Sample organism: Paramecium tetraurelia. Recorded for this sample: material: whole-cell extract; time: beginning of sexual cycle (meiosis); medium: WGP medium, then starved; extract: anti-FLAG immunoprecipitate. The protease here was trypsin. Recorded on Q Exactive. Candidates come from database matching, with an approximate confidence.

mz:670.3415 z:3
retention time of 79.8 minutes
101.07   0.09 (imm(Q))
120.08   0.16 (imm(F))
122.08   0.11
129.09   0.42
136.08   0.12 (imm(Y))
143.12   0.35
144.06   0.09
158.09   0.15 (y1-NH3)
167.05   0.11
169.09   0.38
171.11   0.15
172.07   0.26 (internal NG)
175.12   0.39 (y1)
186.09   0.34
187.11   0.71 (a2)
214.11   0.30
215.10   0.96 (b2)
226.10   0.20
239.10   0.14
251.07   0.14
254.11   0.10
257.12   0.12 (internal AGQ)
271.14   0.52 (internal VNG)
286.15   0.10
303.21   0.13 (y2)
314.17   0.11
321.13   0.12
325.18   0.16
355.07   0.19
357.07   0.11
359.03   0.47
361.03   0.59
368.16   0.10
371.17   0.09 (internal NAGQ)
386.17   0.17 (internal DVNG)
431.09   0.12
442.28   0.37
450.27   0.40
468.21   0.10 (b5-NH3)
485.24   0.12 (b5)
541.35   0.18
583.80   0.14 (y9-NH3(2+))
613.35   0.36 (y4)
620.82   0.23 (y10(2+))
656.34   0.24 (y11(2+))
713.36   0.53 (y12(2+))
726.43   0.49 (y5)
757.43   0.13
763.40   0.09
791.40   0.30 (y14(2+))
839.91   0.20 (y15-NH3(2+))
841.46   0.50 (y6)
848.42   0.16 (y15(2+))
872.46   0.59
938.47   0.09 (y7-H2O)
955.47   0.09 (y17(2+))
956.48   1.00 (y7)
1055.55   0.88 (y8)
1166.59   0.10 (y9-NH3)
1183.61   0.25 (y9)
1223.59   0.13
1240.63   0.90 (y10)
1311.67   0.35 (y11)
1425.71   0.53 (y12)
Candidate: VDVNGVNAGQVDDLYFKR 0.99
Mods: none | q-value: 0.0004 | From protein: 60S ribosomal protein L6 (GSPATT00006328001, A0C4W2) | Measured neutral mass: 2008.003 Da | Stretches of unproven order: Y15-F16